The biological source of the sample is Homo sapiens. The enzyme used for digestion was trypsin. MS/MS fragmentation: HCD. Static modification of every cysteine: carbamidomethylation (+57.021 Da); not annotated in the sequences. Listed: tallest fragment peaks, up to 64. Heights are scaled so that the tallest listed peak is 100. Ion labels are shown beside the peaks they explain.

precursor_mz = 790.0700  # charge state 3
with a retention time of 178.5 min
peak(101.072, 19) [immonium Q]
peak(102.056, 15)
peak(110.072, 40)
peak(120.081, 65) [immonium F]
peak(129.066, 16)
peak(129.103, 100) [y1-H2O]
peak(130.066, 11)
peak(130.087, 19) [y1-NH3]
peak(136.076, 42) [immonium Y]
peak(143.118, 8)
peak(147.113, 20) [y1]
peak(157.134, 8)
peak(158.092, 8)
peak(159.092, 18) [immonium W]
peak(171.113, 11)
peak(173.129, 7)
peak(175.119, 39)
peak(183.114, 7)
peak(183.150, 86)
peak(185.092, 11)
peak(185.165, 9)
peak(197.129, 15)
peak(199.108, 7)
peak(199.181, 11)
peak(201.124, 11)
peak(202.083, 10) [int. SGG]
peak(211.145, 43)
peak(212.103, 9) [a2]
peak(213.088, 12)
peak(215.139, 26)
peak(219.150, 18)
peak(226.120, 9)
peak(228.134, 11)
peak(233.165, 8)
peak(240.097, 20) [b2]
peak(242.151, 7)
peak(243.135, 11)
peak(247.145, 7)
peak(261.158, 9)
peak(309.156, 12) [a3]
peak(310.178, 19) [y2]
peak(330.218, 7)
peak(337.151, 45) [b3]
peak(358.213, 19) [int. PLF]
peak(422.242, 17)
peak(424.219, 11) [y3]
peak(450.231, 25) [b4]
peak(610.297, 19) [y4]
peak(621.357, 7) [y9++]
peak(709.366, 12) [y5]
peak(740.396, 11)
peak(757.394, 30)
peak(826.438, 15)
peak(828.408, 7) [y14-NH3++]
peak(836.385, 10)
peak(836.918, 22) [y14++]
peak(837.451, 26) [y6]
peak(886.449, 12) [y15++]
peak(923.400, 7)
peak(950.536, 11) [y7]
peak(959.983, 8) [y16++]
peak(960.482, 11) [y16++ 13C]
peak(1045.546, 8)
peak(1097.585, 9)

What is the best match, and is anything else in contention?
#1 (pyro)-QQPLFVSGGDDYKIKVWNYK, almost certain

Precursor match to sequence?
The m/z should be 790.0706 in theory, so the error is -0.7 ppm.

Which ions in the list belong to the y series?
y1, y2, y3, y4, y5, y6, y7, y9, y14, y15 and y16.

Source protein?
Coatomer subunit alpha (COPA, P53621), residues 62 to 81.

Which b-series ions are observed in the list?
b2, b3 and b4.